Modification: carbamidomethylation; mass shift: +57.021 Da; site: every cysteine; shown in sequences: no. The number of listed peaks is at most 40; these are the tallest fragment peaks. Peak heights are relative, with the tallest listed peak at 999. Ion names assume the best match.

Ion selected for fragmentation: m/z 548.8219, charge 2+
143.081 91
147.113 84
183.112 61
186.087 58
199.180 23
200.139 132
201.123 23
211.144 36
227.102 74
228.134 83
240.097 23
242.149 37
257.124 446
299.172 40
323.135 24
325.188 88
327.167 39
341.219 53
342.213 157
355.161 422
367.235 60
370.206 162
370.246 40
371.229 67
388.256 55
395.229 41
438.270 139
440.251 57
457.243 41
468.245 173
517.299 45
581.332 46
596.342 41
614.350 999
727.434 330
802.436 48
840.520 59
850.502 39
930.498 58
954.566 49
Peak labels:
| m/z | ion |
|---|---|
| 147.113 | y1 +K |
| 388.256 | y3 +QI |
| 517.299 | y4 +E |
| 614.350 | y5 +P |
| 727.434 | y6 +L |
| 840.520 | y7 +L |
| 954.566 | y8 +N |
| 143.081 | b2 +AA |
| 257.124 | b3 +N |
| 370.206 | b4 +L |
| 370.246 | y3-H2O |
| 371.229 | y3-NH3 |
| 596.342 | y5-H2O |
| 240.097 | b3-NH3 |
| 342.213 | a4 |
| 186.087 | internal AN |
| 200.139 | internal NL-CO |
| 211.144 | internal LP |
| 227.102 | internal PE |
| 228.134 | internal NL |
| 242.149 | internal QI |
| 299.172 | internal ANL |
| 341.219 | internal NLL |
| 355.161 | internal PEQ |
| 438.270 | internal NLLP |
| 468.245 | internal LPEQ |
Interpretation: AANLLPEQIK
Assignment confidence: near certain, 99%
PTMs: none; Mass error: +0.4 ppm; Matched intensity: 86%; Bond coverage: 7 of 9; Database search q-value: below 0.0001; Protein: General secretion pathway protein GspM (B9G79_10945, A0A1Z3N9D0); Residues: 118-127; Protein's organism: Bdellovibrio bacteriovorus; Residues the ladder does not order: Q8-I9

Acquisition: Experimental condition: organism: Bdellovibrio bacteriovorus; material: cells; extract: whole cell extract; method: Q Exactive, HCD, 120 min gradient. Protease for the digest: trypsin. Fragmentation | HCD.